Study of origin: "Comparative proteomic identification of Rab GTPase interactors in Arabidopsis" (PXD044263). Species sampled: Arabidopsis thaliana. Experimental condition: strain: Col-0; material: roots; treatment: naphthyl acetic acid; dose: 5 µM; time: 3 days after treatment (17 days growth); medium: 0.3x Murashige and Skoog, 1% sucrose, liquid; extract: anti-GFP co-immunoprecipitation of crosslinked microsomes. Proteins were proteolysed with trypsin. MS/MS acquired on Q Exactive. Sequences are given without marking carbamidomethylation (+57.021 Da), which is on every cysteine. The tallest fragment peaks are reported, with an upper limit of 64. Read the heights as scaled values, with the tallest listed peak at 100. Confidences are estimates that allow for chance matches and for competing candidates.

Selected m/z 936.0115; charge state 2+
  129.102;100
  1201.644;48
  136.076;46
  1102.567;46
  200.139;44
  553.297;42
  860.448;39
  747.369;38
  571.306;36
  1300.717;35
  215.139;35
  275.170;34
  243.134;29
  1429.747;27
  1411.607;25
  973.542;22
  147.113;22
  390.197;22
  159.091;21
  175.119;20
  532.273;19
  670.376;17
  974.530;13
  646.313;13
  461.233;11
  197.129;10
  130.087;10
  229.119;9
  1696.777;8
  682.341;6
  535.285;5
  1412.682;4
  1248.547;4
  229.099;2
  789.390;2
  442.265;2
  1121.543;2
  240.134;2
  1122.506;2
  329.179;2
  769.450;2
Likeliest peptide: ELAKEVVELLTNAADGAK
ID confidence: 99%
Formula: C81H139N21O29
Theoretical neutral mass: 1870.0048 Da
Mass error: +2.0 ppm
Share of listed intensity explained: 80%
Backbone bonds with an ion: 14 of 17
Residues the ladder does not order: E1-L2, A3-K4, G16-A17
Interpreted peaks: y1-H2O 129.10, y1-NH3 130.09, y1 147.11, y2-H2O 200.14, a2 215.14, EV internal 229.12, b2 243.13, y3 275.17, AKE internal 329.18, y4 390.20, b4 442.27, y5 461.23, y6 532.27, b5-H2O 553.30, b5 571.31, y7 646.31, b6 670.38, y8 747.37, b7 769.45, y9 860.45, y10 973.54, y11 1102.57, y12 1201.64, y13 1300.72, y14 1429.75